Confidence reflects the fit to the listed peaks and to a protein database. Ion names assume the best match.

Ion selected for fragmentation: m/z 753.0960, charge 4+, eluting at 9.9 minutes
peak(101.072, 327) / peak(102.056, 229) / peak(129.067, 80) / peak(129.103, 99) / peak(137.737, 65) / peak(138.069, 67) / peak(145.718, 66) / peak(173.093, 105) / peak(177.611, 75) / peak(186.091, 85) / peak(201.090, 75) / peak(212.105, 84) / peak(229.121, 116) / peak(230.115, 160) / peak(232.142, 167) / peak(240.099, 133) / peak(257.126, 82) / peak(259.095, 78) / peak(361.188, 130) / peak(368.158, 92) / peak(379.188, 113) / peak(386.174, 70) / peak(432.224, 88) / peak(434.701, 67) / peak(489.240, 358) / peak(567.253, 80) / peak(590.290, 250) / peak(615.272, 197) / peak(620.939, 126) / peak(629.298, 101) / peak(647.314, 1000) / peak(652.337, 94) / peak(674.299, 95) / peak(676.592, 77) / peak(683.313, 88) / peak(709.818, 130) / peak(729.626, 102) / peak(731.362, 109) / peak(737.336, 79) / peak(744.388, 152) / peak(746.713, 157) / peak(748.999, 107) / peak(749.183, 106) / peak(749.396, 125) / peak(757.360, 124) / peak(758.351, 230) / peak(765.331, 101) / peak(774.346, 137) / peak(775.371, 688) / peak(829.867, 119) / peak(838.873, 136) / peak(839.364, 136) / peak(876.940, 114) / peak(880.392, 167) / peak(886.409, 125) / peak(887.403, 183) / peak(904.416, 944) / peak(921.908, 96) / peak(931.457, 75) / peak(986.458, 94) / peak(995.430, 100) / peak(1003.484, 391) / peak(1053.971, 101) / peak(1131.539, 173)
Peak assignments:
232.142	y2 +GR
361.188	y3 +E
432.224	y4 +A
489.240	y5 +G
590.290	y6 +T
647.314	y7 +G
775.371	y8 +Q
904.416	y9 +E
1003.484	y10 +V
1131.539	y11 +Q
201.090	b2 +EA
386.174	b4 +GQ
674.299	b14++
709.818	b15++ +A
774.346	b16++ +E
838.873	b17++ +E
629.298	y7-H2O
757.360	y8-H2O
758.351	y8-NH3
379.188	y8-H2O++
886.409	y9-H2O
887.403	y9-NH3
986.458	y10-NH3
240.099	b3-H2O
368.158	b4-H2O
567.253	b6-H2O
765.331	b16-H2O++
829.867	b17-H2O++
880.392	b18-H2O++
995.430	b20-NH3++
102.056	a1
173.093	a2
230.115	a3
129.067	int. AG
229.121	int. VE
257.126	int. AGQ
259.095	int. EE
101.072	immonium Q
Possible identities:
1. EAGQAQM[Oxidation]NKGAGTSAEETTQVEQGTGAEGR: 99%
Chemical formula: C117H193N39O52S | Monoisotopic mass: 3008.3377 Da | Mass error: +5.7 ppm | Intensity explained: 75% | Protein: Uncharacterized protein (DEACI_1926, A0A8S0WFQ9) | Protein positions: 127-156 | Protein's organism: Acididesulfobacillus acetoxydans | Precursor neutral mass: 3008.355 Da

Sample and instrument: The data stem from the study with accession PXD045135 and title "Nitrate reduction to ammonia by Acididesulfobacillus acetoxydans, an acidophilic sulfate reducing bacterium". The analysed material came from Acididesulfobacillus acetoxydans. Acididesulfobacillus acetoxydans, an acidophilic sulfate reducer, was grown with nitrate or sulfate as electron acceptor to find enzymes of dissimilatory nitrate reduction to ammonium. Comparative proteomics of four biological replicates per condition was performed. The sample: strain: DSM 29876; material: cells; medium: anoxic basal medium with glycerol and yeast extract; time: mid-exponential phase; treatment: sulfate as electron acceptor (20 mM sulfate). Proteins were subjected to digestion with trypsin. These are HCD spectra acquired on Orbitrap Exploris 480.